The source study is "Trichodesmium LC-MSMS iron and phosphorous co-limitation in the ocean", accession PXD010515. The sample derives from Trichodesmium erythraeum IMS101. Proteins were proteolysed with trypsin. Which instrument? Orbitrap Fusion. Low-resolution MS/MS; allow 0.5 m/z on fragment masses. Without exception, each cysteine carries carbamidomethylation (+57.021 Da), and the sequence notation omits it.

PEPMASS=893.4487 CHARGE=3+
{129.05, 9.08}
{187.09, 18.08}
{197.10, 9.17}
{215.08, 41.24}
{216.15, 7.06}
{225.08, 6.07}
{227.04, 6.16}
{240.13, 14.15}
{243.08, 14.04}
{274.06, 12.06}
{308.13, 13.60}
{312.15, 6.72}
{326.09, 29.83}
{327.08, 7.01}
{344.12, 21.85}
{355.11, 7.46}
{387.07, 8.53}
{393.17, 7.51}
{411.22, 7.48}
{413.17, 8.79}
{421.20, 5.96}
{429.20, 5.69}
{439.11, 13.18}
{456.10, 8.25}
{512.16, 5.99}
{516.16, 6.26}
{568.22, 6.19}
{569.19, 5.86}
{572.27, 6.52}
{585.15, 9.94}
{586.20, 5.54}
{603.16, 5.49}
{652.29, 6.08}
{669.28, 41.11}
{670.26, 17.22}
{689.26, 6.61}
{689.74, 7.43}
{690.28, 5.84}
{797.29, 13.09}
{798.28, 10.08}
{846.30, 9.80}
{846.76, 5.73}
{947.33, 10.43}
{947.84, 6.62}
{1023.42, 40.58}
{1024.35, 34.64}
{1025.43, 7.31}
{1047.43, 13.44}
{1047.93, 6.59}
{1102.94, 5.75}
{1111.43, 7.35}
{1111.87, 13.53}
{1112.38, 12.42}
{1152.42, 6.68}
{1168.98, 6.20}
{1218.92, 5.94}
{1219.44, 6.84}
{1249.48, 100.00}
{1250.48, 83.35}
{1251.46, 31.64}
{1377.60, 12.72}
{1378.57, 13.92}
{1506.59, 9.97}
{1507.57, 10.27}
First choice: EITIESISDAIEKPEPEQPPNWR
Reliability: 0.99
Chemical formula: C118H184N30O41
Precursor mass error: +0.3 ppm
Backbone bonds with an ion: 14 of 22
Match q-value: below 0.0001
Observed mass: 2677.324 Da
Fragment matches: 215.08 [a2], 225.08 [b2-H2O], 243.08 [b2], 326.09 [b3-H2O], 344.12 [b3], 429.20 [a4], 439.11 [b4-H2O], 512.16 [y8^2], 568.22 [b5-H2O], 572.27 [y4], 652.29 [y5-NH3], 669.28 [y5], 670.26 [y5 isotope], 689.74 [y11^2], 797.29 [y6], 846.30 [y14^2], 947.33 [y16^2], 1023.42 [y8], 1047.43 [y18^2], 1111.87 [y19^2], 1152.42 [y9], 1249.48 [y10], 1250.48 [y10 isotope], 1377.60 [y11], 1506.59 [y12], 1507.57 [y12 isotope]